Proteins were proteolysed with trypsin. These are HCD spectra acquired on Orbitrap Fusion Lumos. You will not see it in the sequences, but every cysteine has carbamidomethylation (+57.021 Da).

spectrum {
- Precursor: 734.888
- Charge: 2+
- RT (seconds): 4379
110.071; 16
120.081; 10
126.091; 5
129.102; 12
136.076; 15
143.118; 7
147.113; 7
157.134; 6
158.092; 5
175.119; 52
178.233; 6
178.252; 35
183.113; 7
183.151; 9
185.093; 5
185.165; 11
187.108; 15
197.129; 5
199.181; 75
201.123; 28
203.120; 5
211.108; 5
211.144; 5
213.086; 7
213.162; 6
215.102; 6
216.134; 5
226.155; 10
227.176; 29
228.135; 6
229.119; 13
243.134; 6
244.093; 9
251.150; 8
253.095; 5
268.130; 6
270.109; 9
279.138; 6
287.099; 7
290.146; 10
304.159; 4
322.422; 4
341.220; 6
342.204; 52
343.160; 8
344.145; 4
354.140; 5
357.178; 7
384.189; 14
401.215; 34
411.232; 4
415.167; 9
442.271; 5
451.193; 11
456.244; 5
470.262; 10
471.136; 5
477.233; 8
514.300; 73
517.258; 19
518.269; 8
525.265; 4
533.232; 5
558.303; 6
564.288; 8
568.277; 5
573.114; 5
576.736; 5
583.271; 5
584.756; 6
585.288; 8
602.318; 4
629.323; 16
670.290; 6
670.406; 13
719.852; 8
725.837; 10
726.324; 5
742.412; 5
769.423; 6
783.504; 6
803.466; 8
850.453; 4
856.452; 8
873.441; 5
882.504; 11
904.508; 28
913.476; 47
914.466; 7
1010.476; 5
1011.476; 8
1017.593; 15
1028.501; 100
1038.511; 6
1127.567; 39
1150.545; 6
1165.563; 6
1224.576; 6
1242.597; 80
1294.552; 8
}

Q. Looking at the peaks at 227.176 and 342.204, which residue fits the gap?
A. gap=115.028; residue=aspartate (D); residue mass=115.027

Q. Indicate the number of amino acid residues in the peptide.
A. It has 13 residues.

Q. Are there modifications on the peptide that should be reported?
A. No, nothing to report.

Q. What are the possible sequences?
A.
1. IIDVDGNLDLPER, secure

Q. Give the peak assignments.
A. 175.119 (y1+); 304.159 (y2+); 401.215 (y3+); 514.300 (y4+); 629.323 (y5+); 742.412 (y6+); 856.452 (y7+); 913.476 (y8+); 1028.501 (y9+); 1127.567 (y10+); 564.288 (y10++); 1242.597 (y11+); 227.176 (b2+); 342.204 (b3+); 158.092 (y1-NH3+); 384.189 (y3-NH3+); 1011.476 (y9-NH3+); 1224.576 (y11-H2O+); 199.181 (a2+); 183.151 (internal-LP-CO); 187.108 (internal-DV-CO); 201.123 (internal-ID-CO); 211.144 (internal-LP); 215.102 (internal-DV); 228.135 (internal-NL); 229.119 (internal-ID); 287.099 (internal-DGN); 343.160 (internal-NLD); 456.244 (internal-NLDL)

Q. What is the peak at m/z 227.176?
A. m/z 227.176 is identified as b2+, representing the first 2 residues (II), charge 1+.

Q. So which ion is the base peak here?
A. m/z 1028.501 represents y9+, namely the last 9 residues (DGNLDLPER), charge 1+.